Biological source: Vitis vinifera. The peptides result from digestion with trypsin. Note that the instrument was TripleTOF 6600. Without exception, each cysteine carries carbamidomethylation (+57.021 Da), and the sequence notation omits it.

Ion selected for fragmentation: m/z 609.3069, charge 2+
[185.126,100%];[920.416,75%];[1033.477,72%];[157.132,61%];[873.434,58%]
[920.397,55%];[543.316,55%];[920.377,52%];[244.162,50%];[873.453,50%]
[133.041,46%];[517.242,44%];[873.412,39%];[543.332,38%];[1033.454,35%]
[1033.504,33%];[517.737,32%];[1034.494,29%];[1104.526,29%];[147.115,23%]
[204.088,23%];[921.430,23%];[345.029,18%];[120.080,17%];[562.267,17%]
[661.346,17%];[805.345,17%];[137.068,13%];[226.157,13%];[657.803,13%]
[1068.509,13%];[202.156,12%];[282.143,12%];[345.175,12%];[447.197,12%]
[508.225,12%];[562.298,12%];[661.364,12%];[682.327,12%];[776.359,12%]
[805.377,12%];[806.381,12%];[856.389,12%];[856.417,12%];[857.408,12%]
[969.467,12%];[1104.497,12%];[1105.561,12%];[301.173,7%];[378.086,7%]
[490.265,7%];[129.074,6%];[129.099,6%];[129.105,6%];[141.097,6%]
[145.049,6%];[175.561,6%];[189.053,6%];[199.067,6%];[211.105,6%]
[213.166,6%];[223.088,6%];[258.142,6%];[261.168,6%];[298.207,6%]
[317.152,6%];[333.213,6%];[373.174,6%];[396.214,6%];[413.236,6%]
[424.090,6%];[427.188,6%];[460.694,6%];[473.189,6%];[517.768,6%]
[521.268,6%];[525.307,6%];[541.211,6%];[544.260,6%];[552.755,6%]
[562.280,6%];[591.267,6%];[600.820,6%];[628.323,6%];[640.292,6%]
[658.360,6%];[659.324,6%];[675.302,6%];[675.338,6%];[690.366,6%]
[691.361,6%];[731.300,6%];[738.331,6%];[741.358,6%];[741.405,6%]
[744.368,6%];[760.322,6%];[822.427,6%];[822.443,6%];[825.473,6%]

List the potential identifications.
IAIDM[Oxidation]DPTTPK
Estimated confidence: 0.99
Runners-up: nothing close

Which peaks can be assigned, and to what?
y1-18 (129.099) | y1 (147.115) | a2 (157.132) | b2 (185.126) | y2-18 (226.157) | y2 (244.162) | b3 (298.207) | b4 (413.236) | y8^2+ (460.694) | y9-18^2+ (508.225) | y9^2+ (517.242) | y9^2+ 13C (517.737) | y5-18 (525.307) | y5 (543.316) | y10-17^2+ (544.260) | y10^2+ (552.755) | y6 (658.360) | b6 (675.302) | y7 (805.377) | y7 13C (806.381) | y8-64 (856.389) | b8 (873.412) | y8 (920.397) | y9-64 (969.467) | y9 (1033.477) | y9 13C (1034.494) | y10 (1104.526)

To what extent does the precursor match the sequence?
The theoretical value, m/z 609.3077, yields a relative error of -1.4 ppm.